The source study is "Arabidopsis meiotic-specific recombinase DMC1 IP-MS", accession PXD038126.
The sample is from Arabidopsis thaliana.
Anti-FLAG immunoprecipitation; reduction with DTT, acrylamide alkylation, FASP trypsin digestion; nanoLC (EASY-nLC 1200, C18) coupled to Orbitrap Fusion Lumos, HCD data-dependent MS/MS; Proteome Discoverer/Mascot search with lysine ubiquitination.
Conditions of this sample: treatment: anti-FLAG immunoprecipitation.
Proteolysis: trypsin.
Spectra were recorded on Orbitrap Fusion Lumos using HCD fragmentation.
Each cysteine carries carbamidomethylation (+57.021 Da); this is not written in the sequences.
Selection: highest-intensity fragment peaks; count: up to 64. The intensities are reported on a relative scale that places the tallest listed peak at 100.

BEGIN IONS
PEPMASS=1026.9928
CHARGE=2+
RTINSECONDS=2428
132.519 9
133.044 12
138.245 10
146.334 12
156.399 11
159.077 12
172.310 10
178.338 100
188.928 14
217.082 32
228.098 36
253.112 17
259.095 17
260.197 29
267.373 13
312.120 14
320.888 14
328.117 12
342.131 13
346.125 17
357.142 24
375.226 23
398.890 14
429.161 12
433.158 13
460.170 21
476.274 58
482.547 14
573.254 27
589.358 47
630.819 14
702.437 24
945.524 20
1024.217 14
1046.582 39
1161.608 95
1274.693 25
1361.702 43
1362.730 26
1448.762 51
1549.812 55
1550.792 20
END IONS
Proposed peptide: ASSEETSSIDTNELITDLK (0.99)
Elemental formula: C84H141N21O38; Theoretical neutral mass: 2051.9746 Da; Precursor mass error: -1.7 ppm; Explained intensity: 64%; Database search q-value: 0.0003; Stretches of unproven order: A1-S2, S3-E5, N12-E13, L18-K19
Ions assigned: b2 at 159.08, SE internal at 217.08, b3-H2O at 228.10, EE internal at 259.10, y2 at 260.20, SEE-H2O internal at 328.12, SEE internal at 346.13, b4-H2O at 357.14, y3 at 375.23, SSEE internal at 433.16, DTNE internal at 460.17, y4 at 476.27, y5 at 589.36, y6 at 702.44, y8 at 945.52, y9 at 1046.58, y10 at 1161.61, y11 at 1274.69, y12 at 1361.70, y13 at 1448.76, y14 at 1549.81